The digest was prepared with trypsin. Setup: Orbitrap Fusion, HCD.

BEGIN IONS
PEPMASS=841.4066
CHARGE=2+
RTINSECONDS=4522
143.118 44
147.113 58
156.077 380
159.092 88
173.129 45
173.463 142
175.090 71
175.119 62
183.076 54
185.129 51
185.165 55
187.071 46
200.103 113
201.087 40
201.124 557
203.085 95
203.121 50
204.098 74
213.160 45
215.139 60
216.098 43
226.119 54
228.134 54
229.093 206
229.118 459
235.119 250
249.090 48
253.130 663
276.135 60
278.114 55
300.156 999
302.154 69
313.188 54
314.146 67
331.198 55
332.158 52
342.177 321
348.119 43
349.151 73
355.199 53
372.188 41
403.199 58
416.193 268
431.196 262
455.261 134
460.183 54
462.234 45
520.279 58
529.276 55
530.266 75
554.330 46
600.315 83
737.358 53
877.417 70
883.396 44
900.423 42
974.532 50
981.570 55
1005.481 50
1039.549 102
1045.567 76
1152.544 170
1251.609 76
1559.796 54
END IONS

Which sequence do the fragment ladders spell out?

Converting the precursor at m/z 841.4066 (2+) to neutral mass gives 1680.799 Da.

The y series is read from the C-terminus and starts from water plus a proton (19.018):
y1 156.077: +137.059 = H
y2 253.130: +97.053 = P
y3 416.193: +163.063 = Y
y4 529.276: +113.083 = L/I
y5 600.315: +71.039 = A
y7 877.417: +277.102 = a mass that would fit N + Y
y8 1005.481: +128.064 = Q
y9 1152.544: +147.063 = F
y10 1251.609: +99.065 = V
MH+ minus the last y ion: 430.20 = an unassigned stretch

b fragments, read from the N-terminus, starting with one proton (1.007):
b2 229.118: +228.111 = a mass that would fit D + L/I, or E + V, or M + P
b3 300.156: +71.038 = A
b4 431.196: +131.040 = M
b5 530.266: +99.070 = V

These singly charged ions give only part of the sequence: <228.111>AMVFQ<277.102>ALYPH. I and L are not distinguished.

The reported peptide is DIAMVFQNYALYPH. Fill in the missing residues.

228.111 Da is DI, whose residues add up to 228.111.
277.102 Da is NY, whose residues add up to 277.106.
Its calculated mass is 1680.797 Da, and the precursor gives 1680.799.

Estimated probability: 0.99
Peak identities:
- y1, 156.077
- internal AM-CO, 175.090
- internal IA, 185.129
- a2, 201.124
- internal AM, 203.085
- b2, 229.118
- y2-H2O, 235.119
- y2, 253.130
- internal FQ, 276.135
- internal NY, 278.114
- b3, 300.156
- internal AMV, 302.154
- internal NYA, 349.151
- a4, 403.199
- y3, 416.193
- b4, 431.196
- internal NYAL, 462.234
- y4, 529.276
- b5, 530.266
- y5, 600.315
- y7, 877.417
- y8, 1005.481
- y9, 1152.544
- y10, 1251.609